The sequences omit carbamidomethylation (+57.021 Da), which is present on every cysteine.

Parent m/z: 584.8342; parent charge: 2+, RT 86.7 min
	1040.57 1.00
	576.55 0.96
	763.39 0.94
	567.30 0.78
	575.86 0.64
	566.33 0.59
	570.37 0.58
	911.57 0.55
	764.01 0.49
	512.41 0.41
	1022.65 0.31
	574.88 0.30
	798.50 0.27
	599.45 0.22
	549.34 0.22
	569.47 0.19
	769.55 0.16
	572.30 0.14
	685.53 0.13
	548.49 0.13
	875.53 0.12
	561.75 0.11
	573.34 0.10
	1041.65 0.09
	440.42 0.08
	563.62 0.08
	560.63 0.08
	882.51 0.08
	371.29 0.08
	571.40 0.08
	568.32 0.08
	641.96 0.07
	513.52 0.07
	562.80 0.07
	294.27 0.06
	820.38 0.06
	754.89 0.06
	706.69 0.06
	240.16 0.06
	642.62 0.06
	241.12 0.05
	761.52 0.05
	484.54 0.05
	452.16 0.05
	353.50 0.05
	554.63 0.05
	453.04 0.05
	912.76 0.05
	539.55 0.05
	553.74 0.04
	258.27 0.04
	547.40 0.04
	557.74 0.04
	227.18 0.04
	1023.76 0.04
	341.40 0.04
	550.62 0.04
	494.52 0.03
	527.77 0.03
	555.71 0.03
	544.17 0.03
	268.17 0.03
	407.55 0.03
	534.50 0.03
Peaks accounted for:
| m/z | ion |
|---|---|
| 294.27 | y2 |
| 570.37 | y4 |
| 685.53 | y5 |
| 798.50 | y6 |
| 911.57 | y7 |
| 1040.57 | y8 |
| 258.27 | b2 |
| 371.29 | b3 |
| 599.45 | b5 |
| 875.53 | b7 |
| 1022.65 | b8 |
| 240.16 | b2-H2O |
| 575.86 | prec-H2O^2 |
| 912.76 | y7 isotope |
| 1023.76 | b8 isotope |
| 1041.65 | y8 isotope |
Peptide call: KEILDYLFK [99%]
PTMs: none
Formula: C57H89N11O15
Calculated monoisotopic mass: 1167.6540 Da
Mass error: -0.1 ppm
Backbone bonds with an ion: 7 of 8
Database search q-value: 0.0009
Source protein: Transcription initiation factor IIF subunit beta (TFG2, P41896)
Protein positions: 297-305
Species: Saccharomyces cerevisiae
Observed mass: 1167.654 Da
Order not fixed by the main ion series: Y6-L7

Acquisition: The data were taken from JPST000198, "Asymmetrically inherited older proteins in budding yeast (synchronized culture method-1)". The sample analysed here came from Saccharomyces cerevisiae. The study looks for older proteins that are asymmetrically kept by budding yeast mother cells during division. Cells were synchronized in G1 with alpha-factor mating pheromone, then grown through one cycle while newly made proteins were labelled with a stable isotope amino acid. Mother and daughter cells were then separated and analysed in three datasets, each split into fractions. Enzymatic digestion was performed using trypsin. Source instrument: LTQ Orbitrap. Fragment masses are of low resolution, good to about 0.5 m/z.